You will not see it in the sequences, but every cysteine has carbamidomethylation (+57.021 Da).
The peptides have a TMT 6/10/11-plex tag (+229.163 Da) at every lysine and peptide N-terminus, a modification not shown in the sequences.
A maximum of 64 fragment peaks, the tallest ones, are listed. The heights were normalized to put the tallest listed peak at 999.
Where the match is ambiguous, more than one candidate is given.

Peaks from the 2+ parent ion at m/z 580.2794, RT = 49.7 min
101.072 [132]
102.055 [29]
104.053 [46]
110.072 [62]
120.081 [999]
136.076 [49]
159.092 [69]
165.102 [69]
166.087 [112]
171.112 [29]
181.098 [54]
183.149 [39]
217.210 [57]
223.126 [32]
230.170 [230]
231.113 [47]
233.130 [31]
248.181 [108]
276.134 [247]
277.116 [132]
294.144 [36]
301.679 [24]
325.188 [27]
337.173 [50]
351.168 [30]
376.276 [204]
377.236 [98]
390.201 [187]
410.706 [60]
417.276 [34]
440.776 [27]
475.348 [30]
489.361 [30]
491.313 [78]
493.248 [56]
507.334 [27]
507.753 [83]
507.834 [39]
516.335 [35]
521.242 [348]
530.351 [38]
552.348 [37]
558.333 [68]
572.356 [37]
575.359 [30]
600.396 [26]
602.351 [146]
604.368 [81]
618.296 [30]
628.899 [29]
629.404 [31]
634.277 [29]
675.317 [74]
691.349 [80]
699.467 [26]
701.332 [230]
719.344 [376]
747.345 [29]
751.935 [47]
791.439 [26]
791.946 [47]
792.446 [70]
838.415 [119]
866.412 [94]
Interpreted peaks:
- y1, 166.087
- y2, 294.144
- b1, 390.201
- b2, 521.242
- b3, 618.296
- b4, 719.344
- b5, 866.412
- y2-H2O, 276.134
- y2-NH3, 277.116
- b4-H2O, 701.332
- a2, 493.248
- a4, 691.349
- a5, 838.415
- imm Q, 101.072
- imm M, 104.053
- imm F, 120.081
- cleaved tag, 230.170
Proposed peptides:
1) CMPTFQF 0.98
Molecular formula: C50[13C]4H79N10[15N]O13S2; Precursor error: +3.2 ppm; Order taken from the database: none

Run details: The sample was prepared from Rattus norvegicus. Sample details: material: adenohypophysis; multiplexed conditions: negative control and GnRH (gonadorelin) treated. Enzyme: trypsin. Note that the data were acquired on Q Exactive HF with HCD fragmentation.